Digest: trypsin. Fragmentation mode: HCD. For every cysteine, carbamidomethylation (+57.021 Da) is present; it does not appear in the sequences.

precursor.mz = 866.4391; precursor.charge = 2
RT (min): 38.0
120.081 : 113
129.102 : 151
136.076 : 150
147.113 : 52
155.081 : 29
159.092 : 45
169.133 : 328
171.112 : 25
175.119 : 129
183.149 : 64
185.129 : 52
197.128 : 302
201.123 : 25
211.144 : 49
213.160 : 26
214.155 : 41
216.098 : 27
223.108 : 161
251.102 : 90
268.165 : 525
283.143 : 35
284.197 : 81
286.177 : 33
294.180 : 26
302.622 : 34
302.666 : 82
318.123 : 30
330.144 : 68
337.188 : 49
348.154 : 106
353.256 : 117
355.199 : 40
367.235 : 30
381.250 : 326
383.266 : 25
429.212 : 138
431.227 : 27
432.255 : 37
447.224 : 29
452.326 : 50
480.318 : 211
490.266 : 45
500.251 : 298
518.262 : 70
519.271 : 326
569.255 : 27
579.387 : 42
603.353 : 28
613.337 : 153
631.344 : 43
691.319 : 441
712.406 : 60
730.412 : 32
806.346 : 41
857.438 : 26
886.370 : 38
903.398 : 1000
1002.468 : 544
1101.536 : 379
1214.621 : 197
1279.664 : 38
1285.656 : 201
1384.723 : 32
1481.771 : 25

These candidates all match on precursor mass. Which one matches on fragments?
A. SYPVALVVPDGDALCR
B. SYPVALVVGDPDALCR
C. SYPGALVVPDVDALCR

Candidate A. How many b and y ions does each candidate match? 17 for A, 15 for B and 6 for C.

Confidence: secure
Labelled peaks: 175.12 y1; 519.27 y4; 691.32 y6; 806.35 y7; 903.40 y8; 1002.47 y9; 1101.54 y10; 1214.62 y11; 1285.66 y12; 1384.72 y13; 1481.77 y14; 251.10 b2; 348.15 b3; 447.22 b4; 518.26 b5; 631.34 b6; 730.41 b7; 318.12 y2-NH3; 886.37 y8-NH3; 330.14 b3-H2O; 429.21 b4-H2O; 500.25 b5-H2O; 613.34 b6-H2O; 712.41 b7-H2O; 223.11 a2; 490.27 a5; 603.35 a6; 857.44 prec-H2O 2+; 169.13 int. PV-CO; 171.11 int. VA; 185.13 int. AL; 197.13 int. PV; 213.16 int. LV; 268.17 int. PVA; 284.20 int. VAL; 381.25 int. PVAL; 383.27 int. VALV; 431.23 int. YPVA; 480.32 int. PVALV; 569.26 int. PDGDAL; 579.39 int. PVALVV; 136.08 imm Y